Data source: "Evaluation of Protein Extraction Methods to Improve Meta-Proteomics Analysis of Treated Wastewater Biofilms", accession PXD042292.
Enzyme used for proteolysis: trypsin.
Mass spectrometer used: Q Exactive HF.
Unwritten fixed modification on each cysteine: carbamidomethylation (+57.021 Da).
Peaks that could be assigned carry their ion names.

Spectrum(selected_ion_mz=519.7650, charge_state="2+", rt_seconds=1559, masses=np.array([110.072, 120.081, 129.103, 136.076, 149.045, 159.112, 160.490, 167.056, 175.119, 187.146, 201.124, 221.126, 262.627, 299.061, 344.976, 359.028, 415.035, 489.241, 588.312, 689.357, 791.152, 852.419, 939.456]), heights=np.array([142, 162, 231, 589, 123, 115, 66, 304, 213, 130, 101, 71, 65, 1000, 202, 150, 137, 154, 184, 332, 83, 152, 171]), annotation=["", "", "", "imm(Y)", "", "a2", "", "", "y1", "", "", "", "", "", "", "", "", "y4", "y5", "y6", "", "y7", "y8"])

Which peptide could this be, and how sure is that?
1. VSYTVENAR, high

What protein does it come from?
DNA-directed RNA polymerase subunit alpha (rpoA, S7WH16, Acinetobacter junii), residues 181 to 189.

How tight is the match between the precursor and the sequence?
The error is +1.2 ppm, given a calculated m/z of 519.7644.